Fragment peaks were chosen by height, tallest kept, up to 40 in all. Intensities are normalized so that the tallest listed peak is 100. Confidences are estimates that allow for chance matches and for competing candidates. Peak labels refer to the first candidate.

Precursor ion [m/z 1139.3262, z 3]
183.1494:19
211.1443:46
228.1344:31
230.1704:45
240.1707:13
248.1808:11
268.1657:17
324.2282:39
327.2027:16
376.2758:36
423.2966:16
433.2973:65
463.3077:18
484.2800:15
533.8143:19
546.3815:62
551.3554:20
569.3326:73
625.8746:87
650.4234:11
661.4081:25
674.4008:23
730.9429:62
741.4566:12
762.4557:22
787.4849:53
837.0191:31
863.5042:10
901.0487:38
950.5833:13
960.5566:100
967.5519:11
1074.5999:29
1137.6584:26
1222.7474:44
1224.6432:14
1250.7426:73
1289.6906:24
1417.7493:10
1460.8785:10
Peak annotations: internal IP-CO 183.1494, internal IP 211.1443, internal LN 228.1344, cleaved tag 230.1704, internal IPL 324.2282, internal VQV 327.2027, y1 376.2758, internal PLLV 423.2966, y2 433.2973, b6^2 484.2800, b7^2 533.8143, y3 546.3815, internal PLLVQ 551.3554, b8^2 569.3326, b9^2 625.8746, internal PLLVQV 650.4234, y4 661.4081, b10^2 674.4008, b11^2 730.9429, b4 741.4566, y5 762.4557, b12^2 787.4849, b13^2 837.0191, y6 863.5042, b14^2 901.0487, b15^2 950.5833, y7 960.5566, b6 967.5519, y8 1074.5999, b8 1137.6584, a9 1222.7474, b9 1250.7426, y10 1289.6906, y11 1417.7493, b11 1460.8785
Likeliest peptide: [+229.1629]-RLNQPEVAIPLLVQVVQSQNPTTDLGK[+229.1629] [near certain, 99%]
Modified residues: a TMT 6/10/11-plex tag on the N-terminus and a TMT 6/10/11-plex tag on K27
Mass error: -1.1 ppm
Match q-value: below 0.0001
Order taken from the database: R1-Q4, P5-E6, S18-Q19

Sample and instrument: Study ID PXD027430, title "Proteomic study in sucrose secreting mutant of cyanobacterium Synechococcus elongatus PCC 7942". Sampled organism(s): Synechococcus elongatus PCC 7942 = FACHB-805. Sample conditions: strain: PCC 7942. Proteins were proteolysed with trypsin. Which instrument? Q Exactive HF.